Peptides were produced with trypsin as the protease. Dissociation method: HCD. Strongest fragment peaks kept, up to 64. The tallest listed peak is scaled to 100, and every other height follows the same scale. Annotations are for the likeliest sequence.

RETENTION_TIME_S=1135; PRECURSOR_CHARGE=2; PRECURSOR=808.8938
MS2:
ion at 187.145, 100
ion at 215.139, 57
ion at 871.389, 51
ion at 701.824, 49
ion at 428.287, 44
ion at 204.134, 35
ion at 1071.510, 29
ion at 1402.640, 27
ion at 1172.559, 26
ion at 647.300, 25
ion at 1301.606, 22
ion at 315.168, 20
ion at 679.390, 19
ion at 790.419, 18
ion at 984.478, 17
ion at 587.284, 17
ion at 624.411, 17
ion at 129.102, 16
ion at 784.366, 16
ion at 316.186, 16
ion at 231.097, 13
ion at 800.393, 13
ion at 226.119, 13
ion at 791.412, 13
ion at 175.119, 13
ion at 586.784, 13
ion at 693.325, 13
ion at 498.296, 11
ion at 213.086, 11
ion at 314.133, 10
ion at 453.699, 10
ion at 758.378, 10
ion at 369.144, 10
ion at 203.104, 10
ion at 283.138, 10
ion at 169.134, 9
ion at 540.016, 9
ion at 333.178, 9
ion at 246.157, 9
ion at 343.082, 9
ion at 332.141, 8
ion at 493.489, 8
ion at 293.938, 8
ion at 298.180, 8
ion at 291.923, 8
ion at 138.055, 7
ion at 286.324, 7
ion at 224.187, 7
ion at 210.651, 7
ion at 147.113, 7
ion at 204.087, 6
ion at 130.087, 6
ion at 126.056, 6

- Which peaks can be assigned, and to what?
  187.145 (a2) | 215.139 (b2) | 871.389 (y8) | 701.824 (y13^2) | 204.134 (y2) | 1071.510 (y10) | 1402.640 (y13) | 1172.559 (y11) | 647.300 (y6) | 1301.606 (y12) | 315.168 (y3-H2O) | 984.478 (y9) | 587.284 (y11^2+i) | 129.102 (y1-H2O) | 784.366 (y7) | 316.186 (b3) | 231.097 (int(TE)) | 800.393 (prec-NH3^2) | 586.784 (y11^2) | 693.325 (y13-NH3^2) | 213.086 (int(TE-H2O)) | 758.378 (y14^2) | 203.104 (int(TE-CO)) | 333.178 (y3) | 298.180 (b3-H2O) | 147.113 (y1) | 130.087 (y1-NH3)

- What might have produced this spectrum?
  TLTETSLSHNAEEGK
Probability correct: 99%

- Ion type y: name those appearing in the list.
  y1, y2, y3, y6, y7, y8, y9, y10, y11, y12, y13 and y14.

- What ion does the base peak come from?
  m/z 187.145: a2, the first 2 residues (TL), charge 1+, minus CO.